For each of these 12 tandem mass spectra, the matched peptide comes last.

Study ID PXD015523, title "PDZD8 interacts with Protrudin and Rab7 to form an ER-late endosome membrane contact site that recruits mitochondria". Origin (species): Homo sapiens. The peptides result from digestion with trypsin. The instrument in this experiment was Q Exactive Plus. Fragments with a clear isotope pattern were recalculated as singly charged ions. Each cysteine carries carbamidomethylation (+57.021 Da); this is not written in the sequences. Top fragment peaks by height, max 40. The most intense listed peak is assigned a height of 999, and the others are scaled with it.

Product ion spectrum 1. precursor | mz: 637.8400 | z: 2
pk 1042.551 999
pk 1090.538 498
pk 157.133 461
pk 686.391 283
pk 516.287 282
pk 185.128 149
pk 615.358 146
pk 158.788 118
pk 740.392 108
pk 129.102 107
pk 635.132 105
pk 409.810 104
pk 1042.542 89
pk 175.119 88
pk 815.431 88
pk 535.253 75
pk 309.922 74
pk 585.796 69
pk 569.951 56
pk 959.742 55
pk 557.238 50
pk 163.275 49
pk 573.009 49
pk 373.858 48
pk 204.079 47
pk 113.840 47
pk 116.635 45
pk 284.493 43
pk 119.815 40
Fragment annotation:
175.119 y1
516.287 y4
615.358 y5
686.391 y6
815.431 y7
1090.538 y10
185.128 b2
157.133 a2
Possible sequences:
1) AISSTEAVLNNR - very strong
Molecular formula: C52H91N17O20
Monoisotopic mass: 1273.6626 Da
Matched intensity: 46%
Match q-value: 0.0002
Observed mass: 1273.665 Da
Stretches of unproven order: A1-I2, S3-T5, L9-N11

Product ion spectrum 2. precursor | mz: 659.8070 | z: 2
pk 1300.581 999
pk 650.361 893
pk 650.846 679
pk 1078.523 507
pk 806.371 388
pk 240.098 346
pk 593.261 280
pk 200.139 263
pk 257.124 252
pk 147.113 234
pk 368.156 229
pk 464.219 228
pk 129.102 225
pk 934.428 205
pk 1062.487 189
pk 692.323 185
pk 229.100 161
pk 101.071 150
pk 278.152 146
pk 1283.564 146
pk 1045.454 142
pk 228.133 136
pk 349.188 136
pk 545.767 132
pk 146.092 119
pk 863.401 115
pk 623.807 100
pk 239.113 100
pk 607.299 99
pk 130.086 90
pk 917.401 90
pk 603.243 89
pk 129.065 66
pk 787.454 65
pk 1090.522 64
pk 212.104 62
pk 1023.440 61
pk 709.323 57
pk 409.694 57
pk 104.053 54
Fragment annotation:
147.113 y1
278.152 y2
349.188 y3
464.219 y4
593.261 y5
692.323 y6
806.371 y7
934.428 y8
1062.487 y9
257.124 b2
129.102 y1-H2O
130.086 y1-NH3
917.401 y8-NH3
1045.454 y9-NH3
239.113 b2-H2O
240.098 b2-NH3
368.156 b3-NH3
709.323 b6-NH3
1023.440 b9-H2O
101.071 a1
104.053 immonium M
Possible sequences:
1) QQQQNVEDAMK - very strong
Molecular formula: C52H87N17O21S
Monoisotopic mass: 1317.5983 Da
Matched intensity: 44%
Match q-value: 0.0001
Protein: BUD13 homolog (BUD13, Q9BRD0)
Protein's organism: Homo sapiens
Observed mass: 1317.599 Da
Stretches of unproven order: none

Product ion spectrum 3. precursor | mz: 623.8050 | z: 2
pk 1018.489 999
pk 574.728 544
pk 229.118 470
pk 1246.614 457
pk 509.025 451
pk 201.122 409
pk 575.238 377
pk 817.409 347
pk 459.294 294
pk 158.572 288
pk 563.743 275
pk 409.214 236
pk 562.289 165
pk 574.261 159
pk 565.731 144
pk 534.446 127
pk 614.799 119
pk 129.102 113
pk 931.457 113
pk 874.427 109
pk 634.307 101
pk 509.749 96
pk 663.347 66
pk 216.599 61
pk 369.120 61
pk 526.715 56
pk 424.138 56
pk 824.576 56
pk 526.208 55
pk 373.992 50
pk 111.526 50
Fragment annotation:
562.289 y6
663.347 y7
817.409 y9
409.214 y9 2+
874.427 y10
931.457 y11
1018.489 y12
509.749 y12 2+
574.261 y13 2+
229.118 b2
201.122 a2
614.799 p-H2O 2+
Possible sequences:
1) VESGGPGTSAASAR - very strong
Molecular formula: C49H83N17O21
Monoisotopic mass: 1245.5949 Da
Matched intensity: 48%
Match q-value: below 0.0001
Protein: Multiple myeloma tumor-associated protein 2 (MMTAG2, Q9BU76)
Protein's organism: Homo sapiens
Observed mass: 1245.595 Da
Stretches of unproven order: P6-G7, S9-R14

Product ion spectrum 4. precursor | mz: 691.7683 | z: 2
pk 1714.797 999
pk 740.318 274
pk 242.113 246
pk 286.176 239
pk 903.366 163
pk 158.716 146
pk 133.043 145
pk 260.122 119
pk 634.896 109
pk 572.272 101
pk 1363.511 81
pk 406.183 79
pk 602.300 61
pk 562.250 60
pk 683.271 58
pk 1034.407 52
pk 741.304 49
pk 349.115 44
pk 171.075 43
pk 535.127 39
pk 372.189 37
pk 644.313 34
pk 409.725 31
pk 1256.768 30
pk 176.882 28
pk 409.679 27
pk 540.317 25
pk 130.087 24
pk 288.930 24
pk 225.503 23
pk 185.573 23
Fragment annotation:
740.318 y6
903.366 y7
1034.407 y8
349.115 b3
171.075 b2-H2O
133.043 immonium C(cam)
Possible sequences:
1) TSCMYGANCYR - strong
Molecular formula: C55H83N17O19S3
Monoisotopic mass: 1381.5213 Da
Matched intensity: 21%
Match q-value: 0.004
Protein: Aprataxin and PNK-like factor (APLF, Q8IW19)
Protein's organism: Homo sapiens
Observed mass: 1381.522 Da
Stretches of unproven order: T1-C3, G6-R11

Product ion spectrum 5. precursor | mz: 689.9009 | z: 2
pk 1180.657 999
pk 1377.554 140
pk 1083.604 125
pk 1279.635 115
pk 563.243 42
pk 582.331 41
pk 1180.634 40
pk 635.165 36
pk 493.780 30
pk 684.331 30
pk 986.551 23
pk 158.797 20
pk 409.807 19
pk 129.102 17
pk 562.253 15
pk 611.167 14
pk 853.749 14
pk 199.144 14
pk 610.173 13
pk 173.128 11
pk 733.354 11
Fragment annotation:
986.551 y9
493.780 y9 2+
1083.604 y10
1180.657 y11
199.144 b2
129.102 y1-H2O
Possible sequences:
1) VVPPPLVDKSAEK - strong
Molecular formula: C63H107N15O19
Monoisotopic mass: 1377.7868 Da
Matched intensity: 68%
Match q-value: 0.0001
Protein: PDZ domain-containing protein 8 (PDZD8, Q8NEN9)
Protein's organism: Homo sapiens
Observed mass: 1377.787 Da
Stretches of unproven order: P5-K13

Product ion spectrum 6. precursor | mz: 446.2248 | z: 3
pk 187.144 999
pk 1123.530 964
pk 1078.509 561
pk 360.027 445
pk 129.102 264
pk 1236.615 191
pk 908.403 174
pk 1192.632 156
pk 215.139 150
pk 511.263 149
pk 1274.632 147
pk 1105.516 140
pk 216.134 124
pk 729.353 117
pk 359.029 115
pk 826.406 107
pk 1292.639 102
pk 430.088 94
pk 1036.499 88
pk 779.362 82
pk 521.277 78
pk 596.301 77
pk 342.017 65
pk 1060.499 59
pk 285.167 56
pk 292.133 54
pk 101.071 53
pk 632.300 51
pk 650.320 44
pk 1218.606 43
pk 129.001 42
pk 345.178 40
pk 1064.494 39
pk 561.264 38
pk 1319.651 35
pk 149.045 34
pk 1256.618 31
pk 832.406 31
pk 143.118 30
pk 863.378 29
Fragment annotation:
561.264 y5
632.300 y6
729.353 y7
826.406 y8
285.167 b2
511.263 b4
101.071 immonium Q
Possible sequences:
1) RQPEPPADEAAR - strong
Molecular formula: C55H89N19O20
Monoisotopic mass: 1335.6531 Da
Matched intensity: 9%
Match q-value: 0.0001
Protein: PDZ domain-containing protein 8 (PDZD8, Q8NEN9)
Protein's organism: Homo sapiens
Observed mass: 1335.653 Da
Stretches of unproven order: R1-Q2, P3-E4, D8-R12

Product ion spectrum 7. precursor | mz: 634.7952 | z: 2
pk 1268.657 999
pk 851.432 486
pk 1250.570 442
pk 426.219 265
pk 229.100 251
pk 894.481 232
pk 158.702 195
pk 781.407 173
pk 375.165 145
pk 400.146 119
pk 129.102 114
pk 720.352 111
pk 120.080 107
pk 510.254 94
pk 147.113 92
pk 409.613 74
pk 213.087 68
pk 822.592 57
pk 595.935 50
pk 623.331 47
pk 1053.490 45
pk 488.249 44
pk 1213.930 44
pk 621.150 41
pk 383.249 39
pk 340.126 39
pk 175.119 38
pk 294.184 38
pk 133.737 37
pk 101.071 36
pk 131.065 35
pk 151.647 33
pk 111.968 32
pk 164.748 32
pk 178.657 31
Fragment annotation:
147.113 y1
294.184 y2
510.254 y4
851.432 y7
426.219 y7 2+
1053.490 y9
129.102 y1-H2O
400.146 b4-H2O
101.071 a1
120.080 immonium F
Possible sequences:
1) QSSDPMLSEFK - very strong
Molecular formula: C54H85N13O20S
Monoisotopic mass: 1267.5755 Da
Matched intensity: 30%
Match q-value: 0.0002
Protein: Rho guanine nucleotide exchange factor 1 (ARHGEF1, Q92888)
Protein's organism: Homo sapiens
Observed mass: 1267.576 Da
Stretches of unproven order: Q1-S2, S3-D4, P5-L7, S8-E9

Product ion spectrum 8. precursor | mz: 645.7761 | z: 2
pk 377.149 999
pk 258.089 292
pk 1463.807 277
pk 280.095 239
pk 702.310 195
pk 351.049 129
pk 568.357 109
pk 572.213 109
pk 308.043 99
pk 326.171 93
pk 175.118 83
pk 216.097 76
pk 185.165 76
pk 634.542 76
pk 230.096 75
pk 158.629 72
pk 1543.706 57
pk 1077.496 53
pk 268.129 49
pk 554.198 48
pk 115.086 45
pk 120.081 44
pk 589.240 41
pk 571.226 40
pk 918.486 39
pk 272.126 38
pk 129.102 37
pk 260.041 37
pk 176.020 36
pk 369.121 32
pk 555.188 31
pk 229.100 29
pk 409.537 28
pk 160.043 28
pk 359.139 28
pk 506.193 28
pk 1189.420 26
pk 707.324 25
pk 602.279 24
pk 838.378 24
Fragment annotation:
280.095 y2
377.149 y3
506.193 y4
702.310 y6
216.097 b2
589.240 b6
359.139 y3-H2O
571.226 b6-H2O
572.213 b6-NH3
230.096 internal-PC-CO
258.089 internal-PC
326.171 internal-PVE
Possible sequences:
1) NTMNGAPVEPCT - strong
Molecular formula: C51H83N15O20S2
Monoisotopic mass: 1289.5380 Da
Matched intensity: 57%
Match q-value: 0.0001
Protein: C2 domain-containing protein 2 (C2CD2, Q9Y426)
Protein's organism: Homo sapiens
Observed mass: 1289.538 Da
Stretches of unproven order: N1-T2, M3-A6, P7-V8, C11-T12

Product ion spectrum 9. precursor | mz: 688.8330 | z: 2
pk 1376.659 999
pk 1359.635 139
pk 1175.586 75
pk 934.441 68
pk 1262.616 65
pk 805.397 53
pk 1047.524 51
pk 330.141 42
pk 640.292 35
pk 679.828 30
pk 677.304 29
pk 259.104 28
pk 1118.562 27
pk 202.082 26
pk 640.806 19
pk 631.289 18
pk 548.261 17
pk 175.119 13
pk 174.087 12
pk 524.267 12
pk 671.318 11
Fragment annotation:
175.119 y1
548.261 y4
677.304 y5
805.397 y6
934.441 y7
1047.524 y8
524.267 y8 2+
1118.562 y9
1175.586 y10
1262.616 y11
202.082 b2
259.104 b3
330.141 b4
174.087 a2
679.828 p-H2O 2+
1376.659 p
Possible sequences:
1) NSGALEKENQMR - very strong
Molecular formula: C54H93N19O21S
Monoisotopic mass: 1375.6514 Da
Matched intensity: 87%
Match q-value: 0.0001
Protein: Heme oxygenase 2 (HMOX2, P30519)
Protein's organism: Homo sapiens
Observed mass: 1375.651 Da
Stretches of unproven order: N9-M11

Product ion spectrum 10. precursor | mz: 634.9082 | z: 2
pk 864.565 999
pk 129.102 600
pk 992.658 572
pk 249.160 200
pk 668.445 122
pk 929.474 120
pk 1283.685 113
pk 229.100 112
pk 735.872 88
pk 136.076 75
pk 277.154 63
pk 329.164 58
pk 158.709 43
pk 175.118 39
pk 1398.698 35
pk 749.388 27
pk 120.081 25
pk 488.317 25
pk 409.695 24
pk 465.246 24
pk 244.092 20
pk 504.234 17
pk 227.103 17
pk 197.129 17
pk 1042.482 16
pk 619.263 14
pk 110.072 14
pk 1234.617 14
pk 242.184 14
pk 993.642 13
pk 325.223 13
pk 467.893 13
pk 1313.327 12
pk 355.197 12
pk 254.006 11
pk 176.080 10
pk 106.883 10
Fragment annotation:
175.118 y1
668.445 y6
864.565 y8
992.658 y9
277.154 b2
488.317 y9-NH3 2+
249.160 a2
197.129 internal-PV
242.184 internal-IK
325.223 internal-KPV
136.076 immonium Y
Possible sequences:
1) YIKPVPGLLLR - strong
Molecular formula: C62H105N15O13
Monoisotopic mass: 1267.8016 Da
Matched intensity: 59%
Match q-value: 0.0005
Protein: PDZ domain-containing protein 8 (PDZD8, Q8NEN9)
Protein's organism: Homo sapiens
Observed mass: 1267.802 Da
Stretches of unproven order: Y1-I2, P4-V5, P6-L10

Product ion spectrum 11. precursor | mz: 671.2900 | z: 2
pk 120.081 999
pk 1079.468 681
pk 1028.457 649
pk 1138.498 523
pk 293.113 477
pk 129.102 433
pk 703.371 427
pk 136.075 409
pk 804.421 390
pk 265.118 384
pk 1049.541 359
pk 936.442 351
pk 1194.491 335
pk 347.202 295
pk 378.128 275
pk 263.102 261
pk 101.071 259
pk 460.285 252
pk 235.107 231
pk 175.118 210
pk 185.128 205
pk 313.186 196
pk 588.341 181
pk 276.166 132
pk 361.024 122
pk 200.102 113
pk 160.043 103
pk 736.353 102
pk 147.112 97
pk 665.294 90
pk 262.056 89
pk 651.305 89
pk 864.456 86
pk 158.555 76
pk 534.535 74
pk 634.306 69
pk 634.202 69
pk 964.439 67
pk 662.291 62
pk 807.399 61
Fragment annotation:
175.118 y1
276.166 y2
347.202 y3
460.285 y4
588.341 y5
703.371 y6
804.421 y7
964.439 y8
1079.468 y9
1194.491 y10
263.102 b2
378.128 b3
235.107 a2
185.128 internal-LA
313.186 internal-QLA
101.071 immonium Q
120.081 immonium F
Possible sequences:
1) FDDCTDQLATR - very strong
Molecular formula: C54H84N16O22S
Monoisotopic mass: 1340.5667 Da
Matched intensity: 52%
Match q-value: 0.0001
Protein: Probable ATP-dependent RNA helicase DHX35 (DHX35, Q9H5Z1)
Protein's organism: Homo sapiens
Observed mass: 1340.565 Da
Stretches of unproven order: none

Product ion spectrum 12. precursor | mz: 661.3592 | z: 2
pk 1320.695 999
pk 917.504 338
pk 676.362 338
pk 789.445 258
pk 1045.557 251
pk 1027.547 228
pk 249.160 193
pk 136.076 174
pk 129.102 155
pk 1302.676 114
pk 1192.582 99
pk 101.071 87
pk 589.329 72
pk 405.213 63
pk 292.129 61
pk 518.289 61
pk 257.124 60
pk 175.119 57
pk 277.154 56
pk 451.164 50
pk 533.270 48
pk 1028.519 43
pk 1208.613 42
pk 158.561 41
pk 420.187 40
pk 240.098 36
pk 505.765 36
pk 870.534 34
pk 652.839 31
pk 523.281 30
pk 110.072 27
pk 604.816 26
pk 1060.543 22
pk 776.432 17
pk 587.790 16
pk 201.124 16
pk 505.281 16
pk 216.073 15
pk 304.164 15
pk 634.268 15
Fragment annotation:
175.119 y1
304.164 y2
518.289 y4
589.329 y5
676.362 y6
789.445 y7
917.504 y8
1045.557 y9
523.281 y9 2+
604.816 y10 2+
277.154 b2
405.213 b3
533.270 b4
1027.547 y9-H2O
249.160 a2
652.839 p-NH3 2+
201.124 internal-LS
257.124 internal-QQ
292.129 internal-YQ
420.187 internal-YQQ
101.071 immonium Q
136.076 immonium Y
Possible sequences:
1) IYQQLSATLER - very strong
Molecular formula: C58H96N16O19
Monoisotopic mass: 1320.7038 Da
Matched intensity: 58%
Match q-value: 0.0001
Protein: Probable E3 ubiquitin-protein ligase HERC1 (HERC1, Q15751)
Protein's organism: Homo sapiens
Observed mass: 1320.704 Da
Stretches of unproven order: T8-L9